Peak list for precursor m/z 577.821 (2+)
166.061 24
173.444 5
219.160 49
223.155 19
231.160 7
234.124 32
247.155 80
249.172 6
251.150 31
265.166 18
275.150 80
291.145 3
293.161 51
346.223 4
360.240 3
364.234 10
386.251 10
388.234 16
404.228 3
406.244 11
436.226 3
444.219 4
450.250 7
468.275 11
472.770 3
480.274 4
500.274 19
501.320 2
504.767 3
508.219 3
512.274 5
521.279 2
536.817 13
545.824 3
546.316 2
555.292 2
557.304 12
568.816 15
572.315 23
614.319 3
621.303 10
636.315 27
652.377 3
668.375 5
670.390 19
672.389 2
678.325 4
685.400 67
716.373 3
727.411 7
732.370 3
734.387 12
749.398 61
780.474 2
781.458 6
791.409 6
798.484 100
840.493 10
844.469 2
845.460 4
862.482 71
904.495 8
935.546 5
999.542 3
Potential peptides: {"(ac)-IHILGEM(ox)RK": "60%"}
Peak annotations:
166.061 24 unknown
173.444 5 unknown
219.160 49 unknown
223.155 19 unknown
231.160 7 unknown
234.124 32 unknown
247.155 80 unknown
249.172 6 unknown
251.150 31 unknown
265.166 18 a2+
275.150 80 b2-H2O+
291.145 3 unknown
293.161 51 b2+
346.223 4 unknown
360.240 3 unknown
364.234 10 internal-HIL
386.251 10 y3-CH4SO+
388.234 16 b3-H2O+
404.228 3 unknown
406.244 11 b3+
436.226 3 unknown
444.219 4 unknown
450.250 7 y3+
468.275 11 y8-CH4SO++
472.770 3 unknown
480.274 4 unknown
500.274 19 y8++
501.320 2 b4-H2O+
504.767 3 b8++
508.219 3 unknown
512.274 5 unknown
521.279 2 unknown
536.817 13 unknown
545.824 3 p-CH4SO++
546.316 2 unknown
555.292 2 unknown
557.304 12 unknown
568.816 15 p-H2O++
572.315 23 y5-CH4SO+
614.319 3 unknown
621.303 10 unknown
636.315 27 y5+
652.377 3 unknown
668.375 5 unknown
670.390 19 unknown
672.389 2 unknown
678.325 4 unknown
685.400 67 y6-CH4SO+
716.373 3 unknown
727.411 7 unknown
732.370 3 y6-NH3+
734.387 12 unknown
749.398 61 y6+
780.474 2 unknown
781.458 6 unknown
791.409 6 unknown
798.484 100 y7-CH4SO+
840.493 10 unknown
844.469 2 y7-H2O+
845.460 4 y7-NH3+
862.482 71 y7+
904.495 8 unknown
935.546 5 y8-CH4SO+
999.542 3 y8+

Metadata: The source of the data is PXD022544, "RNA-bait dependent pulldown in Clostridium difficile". The sample comes from Clostridioides difficile 630. Sample conditions: strain: 630; material: cell lysate; extract: RNA-bait pull-down eluate (streptavidin beads). Digested with trypsin. MS/MS on Orbitrap Fusion, fragmentation by HCD.